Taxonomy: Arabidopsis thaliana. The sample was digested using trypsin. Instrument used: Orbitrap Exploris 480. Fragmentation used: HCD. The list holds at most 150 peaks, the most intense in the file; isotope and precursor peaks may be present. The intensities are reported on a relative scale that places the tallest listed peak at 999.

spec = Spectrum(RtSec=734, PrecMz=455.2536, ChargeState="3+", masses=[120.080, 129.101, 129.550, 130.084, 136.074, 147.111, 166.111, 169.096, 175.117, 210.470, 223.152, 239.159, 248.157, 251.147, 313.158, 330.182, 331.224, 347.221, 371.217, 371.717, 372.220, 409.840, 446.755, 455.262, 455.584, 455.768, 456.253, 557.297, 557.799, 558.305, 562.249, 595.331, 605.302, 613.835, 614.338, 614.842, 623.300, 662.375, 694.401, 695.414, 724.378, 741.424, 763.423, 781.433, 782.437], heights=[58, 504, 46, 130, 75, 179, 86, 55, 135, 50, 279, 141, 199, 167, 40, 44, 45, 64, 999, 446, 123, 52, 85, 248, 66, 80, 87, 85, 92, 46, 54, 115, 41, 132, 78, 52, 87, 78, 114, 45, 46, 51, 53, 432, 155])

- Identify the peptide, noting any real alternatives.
  * HIEKDPALERR 0.99

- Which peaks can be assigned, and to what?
  371.217 y6 2+ | 371.717 y6 2+ isotope | 223.152 a2 | 251.147 b2 | 175.117 y1 | 613.835 y10 2+ | 372.220 y6 2+ 2nd isotope | 557.799 y9 2+ isotope | 623.300 b5 | 166.111 y2 2+ | 557.297 y9 2+ | 614.338 y10 2+ isotope | 169.096 int(PA) | 614.842 y10 2+ 2nd isotope | 741.424 y6 | 558.305 y9 2+ 2nd isotope | 605.302 b5-H2O
Probable second peptide in the scan: KSVTFVTK (2+, m/z 455.27): 147.111 y1 | 248.157 y2 | 662.375 b6 | 694.401 y6 | 763.423 b7 | 781.433 y7